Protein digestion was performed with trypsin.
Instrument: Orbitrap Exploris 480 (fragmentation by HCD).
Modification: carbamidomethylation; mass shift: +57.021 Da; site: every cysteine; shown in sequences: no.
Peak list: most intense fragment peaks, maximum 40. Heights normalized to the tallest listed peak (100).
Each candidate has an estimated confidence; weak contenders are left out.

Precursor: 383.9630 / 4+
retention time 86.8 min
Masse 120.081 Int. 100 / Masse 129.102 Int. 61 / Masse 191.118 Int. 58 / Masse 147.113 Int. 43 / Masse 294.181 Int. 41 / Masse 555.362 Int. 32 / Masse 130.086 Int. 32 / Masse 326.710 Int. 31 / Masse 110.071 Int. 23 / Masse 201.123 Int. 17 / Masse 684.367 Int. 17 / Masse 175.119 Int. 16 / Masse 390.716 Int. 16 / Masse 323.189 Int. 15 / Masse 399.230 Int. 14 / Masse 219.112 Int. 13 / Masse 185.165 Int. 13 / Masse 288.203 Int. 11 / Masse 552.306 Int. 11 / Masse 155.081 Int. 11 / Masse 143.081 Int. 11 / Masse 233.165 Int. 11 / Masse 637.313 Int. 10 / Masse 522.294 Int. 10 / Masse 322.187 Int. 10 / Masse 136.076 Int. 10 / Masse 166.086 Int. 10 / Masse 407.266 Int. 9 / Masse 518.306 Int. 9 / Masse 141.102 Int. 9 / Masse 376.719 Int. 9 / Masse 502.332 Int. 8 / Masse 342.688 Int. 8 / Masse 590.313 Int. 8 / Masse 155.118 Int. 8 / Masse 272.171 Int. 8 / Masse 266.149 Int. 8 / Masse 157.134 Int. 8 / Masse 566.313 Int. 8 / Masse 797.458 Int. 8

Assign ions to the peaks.
120.081 imm F; 129.102 b2 2+; 147.113 y1; 294.181 y2; 130.086 y1-NH3; 684.367 b6; 390.716 b7-NH3 2+; 399.230 b7 2+; 637.313 y5; 522.294 y4; 407.266 y3; 342.688 b6 2+; 797.458 b7

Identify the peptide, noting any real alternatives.
KKSPNELVDDLFK (99%)

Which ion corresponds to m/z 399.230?
The ion at m/z 399.230 is b7 2+, corresponding to the first 7 residues (KKSPNEL), charge 2+.